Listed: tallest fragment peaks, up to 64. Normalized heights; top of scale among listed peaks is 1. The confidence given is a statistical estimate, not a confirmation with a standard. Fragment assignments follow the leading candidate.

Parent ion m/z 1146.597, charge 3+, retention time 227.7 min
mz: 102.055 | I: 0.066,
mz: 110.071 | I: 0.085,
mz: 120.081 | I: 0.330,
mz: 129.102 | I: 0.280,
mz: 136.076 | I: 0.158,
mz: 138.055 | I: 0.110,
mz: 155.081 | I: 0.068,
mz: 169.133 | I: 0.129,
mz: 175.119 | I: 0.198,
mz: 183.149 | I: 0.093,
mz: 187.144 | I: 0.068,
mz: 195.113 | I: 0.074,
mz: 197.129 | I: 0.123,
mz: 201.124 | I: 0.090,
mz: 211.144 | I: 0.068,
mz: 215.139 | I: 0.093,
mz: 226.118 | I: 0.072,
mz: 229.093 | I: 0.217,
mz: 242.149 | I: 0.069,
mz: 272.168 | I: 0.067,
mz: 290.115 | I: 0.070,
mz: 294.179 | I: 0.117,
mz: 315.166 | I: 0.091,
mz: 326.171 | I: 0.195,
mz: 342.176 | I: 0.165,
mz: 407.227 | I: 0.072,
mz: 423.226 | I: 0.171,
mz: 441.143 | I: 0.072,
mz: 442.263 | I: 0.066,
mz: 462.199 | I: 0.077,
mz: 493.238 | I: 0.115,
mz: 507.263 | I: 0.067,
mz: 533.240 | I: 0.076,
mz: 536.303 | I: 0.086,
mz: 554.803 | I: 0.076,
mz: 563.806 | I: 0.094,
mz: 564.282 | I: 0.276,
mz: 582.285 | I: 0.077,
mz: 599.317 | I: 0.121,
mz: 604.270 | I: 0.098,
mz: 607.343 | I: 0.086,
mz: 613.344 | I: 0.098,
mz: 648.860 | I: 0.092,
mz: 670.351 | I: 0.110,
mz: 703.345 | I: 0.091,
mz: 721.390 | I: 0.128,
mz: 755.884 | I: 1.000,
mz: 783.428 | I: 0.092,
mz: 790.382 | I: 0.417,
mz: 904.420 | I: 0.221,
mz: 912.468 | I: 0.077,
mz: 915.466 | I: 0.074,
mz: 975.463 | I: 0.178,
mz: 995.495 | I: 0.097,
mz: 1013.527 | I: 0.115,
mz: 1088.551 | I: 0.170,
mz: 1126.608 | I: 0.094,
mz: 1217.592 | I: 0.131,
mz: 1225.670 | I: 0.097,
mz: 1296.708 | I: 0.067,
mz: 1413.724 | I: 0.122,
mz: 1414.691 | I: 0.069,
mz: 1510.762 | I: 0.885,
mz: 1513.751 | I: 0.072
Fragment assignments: 102.055 -> imm(E), 120.081 -> imm(F), 169.133 -> int VP-28, 175.119 -> y1, 187.144 -> int TI-28, 195.113 -> int PP, 197.129 -> int VP, 215.139 -> int TI, 229.093 -> b2, 242.149 -> int VAA, 290.115 -> int AAM(ox), 294.179 -> int VPP, 315.166 -> int SNL, 326.171 -> int PVE, 342.176 -> b3, 423.226 -> int PPVE, 442.263 -> int LKEA, 462.199 -> int M(ox)SNL, 507.263 -> b9^2+, 536.303 -> int PPVEL, 554.803 -> b10-18^2+, 563.806 -> b10^2+, 564.282 -> y4, 582.285 -> b5-17, 599.317 -> b5, 607.343 -> int PPVELA, 613.344 -> b11^2+, 648.860 -> b12^2+, 670.351 -> b6, 755.884 -> y13^2+, 783.428 -> b7, 790.382 -> y6, 904.420 -> y7, 912.468 -> b8, 975.463 -> y8, 1013.527 -> b9, 1088.551 -> y9, 1126.608 -> b10, 1217.592 -> y10, 1225.670 -> b11, 1296.708 -> b12, 1413.724 -> y12, 1510.762 -> y13
Match: NNLKEAIETIVAAM(ox)SNLVPPVELANPENQFR [0.99]
Formula: C150H245N41O49S
Cleavages seen: 19 of 30
From protein: Guanine nucleotide-binding protein G(s) subunit alpha isoforms short (GNAS, P63092)
Position in protein: 97-127
Order taken from the database: K4-E5, A13-V18, P20-V21, P26-E27, N28-F30

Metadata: Source species: Homo sapiens. The protein sample was treated with trypsin for digestion. Ions fragmented via HCD.